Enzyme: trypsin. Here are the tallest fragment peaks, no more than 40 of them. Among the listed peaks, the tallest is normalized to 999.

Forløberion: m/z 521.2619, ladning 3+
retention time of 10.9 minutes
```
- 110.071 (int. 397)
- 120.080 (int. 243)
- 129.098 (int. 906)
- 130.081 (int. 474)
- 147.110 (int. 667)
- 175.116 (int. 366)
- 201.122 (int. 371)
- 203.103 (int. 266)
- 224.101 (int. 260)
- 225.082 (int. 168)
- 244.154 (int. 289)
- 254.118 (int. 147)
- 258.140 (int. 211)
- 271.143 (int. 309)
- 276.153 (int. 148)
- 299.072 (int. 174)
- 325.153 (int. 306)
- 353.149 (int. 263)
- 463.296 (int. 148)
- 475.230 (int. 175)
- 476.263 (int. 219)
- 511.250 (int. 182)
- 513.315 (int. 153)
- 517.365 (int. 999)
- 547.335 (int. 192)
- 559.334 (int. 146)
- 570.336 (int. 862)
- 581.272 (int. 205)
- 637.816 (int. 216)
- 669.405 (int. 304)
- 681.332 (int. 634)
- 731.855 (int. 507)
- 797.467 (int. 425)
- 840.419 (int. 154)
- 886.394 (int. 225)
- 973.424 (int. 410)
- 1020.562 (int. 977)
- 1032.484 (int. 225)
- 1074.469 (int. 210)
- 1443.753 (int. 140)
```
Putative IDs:
* VTSLEQERDDLEK (0.99)
Modified residues: none | Monoisotopic mass: 1560.7631 Da | Precursor error: +0.5 ppm | Intensity explained: 23% | Bond coverage: 7 of 12 | Measured neutral mass: 1560.764 Da | Residues whose order the peaks leave open: Q6-L11
Peaks accounted for: 147.11 = y1, 681.33 = y11²⁺, 731.86 = y12²⁺, 201.12 = b2, 1032.48 = y8, 637.82 = y10²⁺, 258.14 = y2-H2O, 581.27 = y9²⁺, 276.15 = y2